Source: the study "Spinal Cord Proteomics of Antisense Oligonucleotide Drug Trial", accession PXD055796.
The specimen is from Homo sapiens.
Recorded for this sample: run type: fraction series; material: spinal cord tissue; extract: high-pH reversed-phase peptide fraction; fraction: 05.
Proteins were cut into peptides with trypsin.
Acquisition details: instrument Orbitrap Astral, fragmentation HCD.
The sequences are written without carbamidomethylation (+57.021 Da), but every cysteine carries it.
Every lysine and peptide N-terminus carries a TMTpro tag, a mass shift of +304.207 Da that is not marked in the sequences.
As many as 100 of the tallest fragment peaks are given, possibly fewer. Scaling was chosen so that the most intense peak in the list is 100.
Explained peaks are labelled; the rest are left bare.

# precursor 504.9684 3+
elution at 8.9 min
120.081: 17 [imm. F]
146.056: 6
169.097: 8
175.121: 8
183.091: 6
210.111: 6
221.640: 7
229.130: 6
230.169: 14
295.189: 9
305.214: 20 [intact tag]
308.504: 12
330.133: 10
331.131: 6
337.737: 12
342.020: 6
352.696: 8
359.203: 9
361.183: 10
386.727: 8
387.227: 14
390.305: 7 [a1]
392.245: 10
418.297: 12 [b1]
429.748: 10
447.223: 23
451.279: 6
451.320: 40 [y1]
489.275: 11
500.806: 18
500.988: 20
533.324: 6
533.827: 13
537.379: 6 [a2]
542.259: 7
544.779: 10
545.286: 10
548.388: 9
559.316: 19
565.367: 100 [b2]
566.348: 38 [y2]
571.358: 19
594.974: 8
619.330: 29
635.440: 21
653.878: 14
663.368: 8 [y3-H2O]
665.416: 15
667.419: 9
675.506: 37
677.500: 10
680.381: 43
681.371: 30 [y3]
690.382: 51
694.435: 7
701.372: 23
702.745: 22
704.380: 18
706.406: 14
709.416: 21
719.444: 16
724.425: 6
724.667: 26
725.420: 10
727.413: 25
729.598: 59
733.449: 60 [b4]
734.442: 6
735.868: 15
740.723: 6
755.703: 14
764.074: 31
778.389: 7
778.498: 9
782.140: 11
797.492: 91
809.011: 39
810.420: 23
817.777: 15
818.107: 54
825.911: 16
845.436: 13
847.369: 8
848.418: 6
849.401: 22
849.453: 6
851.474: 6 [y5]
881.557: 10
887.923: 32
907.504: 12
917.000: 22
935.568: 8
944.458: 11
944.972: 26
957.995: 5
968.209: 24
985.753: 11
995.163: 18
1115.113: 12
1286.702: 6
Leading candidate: LFPAVDDK
Estimated confidence: 0.99
Molecular formula: C58[13C]14H115N11[15N]4O19
Calculated mass: 1511.8845 Da
Precursor error: -0.7 ppm
Share of listed intensity explained: 20%
Bonds covered: 7 of 7
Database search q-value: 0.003
Protein: WD repeat-containing protein 19 (WDR19, Q8NEZ3)
Species: Homo sapiens
Neutral mass: 1511.883 Da
Stretches of unproven order: none